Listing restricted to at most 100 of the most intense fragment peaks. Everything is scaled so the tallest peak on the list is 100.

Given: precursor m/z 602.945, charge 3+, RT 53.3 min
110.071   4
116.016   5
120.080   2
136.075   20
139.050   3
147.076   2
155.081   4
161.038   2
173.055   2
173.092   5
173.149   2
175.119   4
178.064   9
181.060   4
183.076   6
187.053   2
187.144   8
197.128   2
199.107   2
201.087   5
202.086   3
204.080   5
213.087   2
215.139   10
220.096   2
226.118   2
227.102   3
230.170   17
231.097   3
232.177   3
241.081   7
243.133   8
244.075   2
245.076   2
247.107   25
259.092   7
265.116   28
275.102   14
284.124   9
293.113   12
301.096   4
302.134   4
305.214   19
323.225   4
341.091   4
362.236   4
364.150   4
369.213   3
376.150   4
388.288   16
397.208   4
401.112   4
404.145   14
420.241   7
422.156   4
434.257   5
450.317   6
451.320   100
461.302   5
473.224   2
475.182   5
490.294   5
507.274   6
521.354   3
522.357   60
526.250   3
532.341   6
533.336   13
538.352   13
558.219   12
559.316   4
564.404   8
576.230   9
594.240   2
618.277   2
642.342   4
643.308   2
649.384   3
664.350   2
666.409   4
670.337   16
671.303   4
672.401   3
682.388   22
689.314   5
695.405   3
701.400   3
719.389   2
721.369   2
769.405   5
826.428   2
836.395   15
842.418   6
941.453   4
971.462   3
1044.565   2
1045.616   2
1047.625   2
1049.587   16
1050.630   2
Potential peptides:
1) EYEATLEEC[+57.0215]C[+57.0215]AK[+304.2071] (confidence 0.99)
Modifications: carbamidomethylation on C9, carbamidomethylation on C10 and a TMTpro tag on K12 | Theoretical neutral mass: 1805.8136 Da | Share of listed intensity explained: 54% | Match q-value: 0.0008 | Taxon: Bos taurus | Measured neutral mass: 1805.813 Da
Assignments: 136.075 is imm Y, 155.081 is int AT-H2O, 173.092 is int AT, 183.076 is int EA-H2O, 187.144 is int TL-CO, 197.128 is int TL-H2O, 201.087 is int EA, 215.139 is int TL, 231.097 is int EE-CO, 241.081 is int EE-H2O, 243.133 is int LE, 259.092 is int EE, 265.116 is a2, 275.102 is b2-H2O, 284.124 is int EAT-H2O, 293.113 is b2, 302.134 is int EAT, 305.214 is cleaved tag, 364.150 is int YEA, 404.145 is b3-H2O, 422.156 is b3, 451.320 is y1, 473.224 is int TLEE, 475.182 is b4-H2O, 522.357 is y2, 576.230 is b5-H2O, 594.240 is b5, 682.388 is y3, 689.314 is b6-H2O, 842.418 is y4, 971.462 is y5

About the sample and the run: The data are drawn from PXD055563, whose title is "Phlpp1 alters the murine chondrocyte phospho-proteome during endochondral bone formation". The origin of the sample is Mus musculus. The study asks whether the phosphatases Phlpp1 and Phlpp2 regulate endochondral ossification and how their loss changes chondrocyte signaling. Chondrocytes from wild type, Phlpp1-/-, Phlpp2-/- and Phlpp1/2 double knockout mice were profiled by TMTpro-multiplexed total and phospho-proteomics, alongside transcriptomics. Conditions of this sample: material: chondrocytes; extract: total protein (unenriched); fraction: 04. Proteolysis: trypsin. Mass spectrometer used: Orbitrap Fusion Lumos.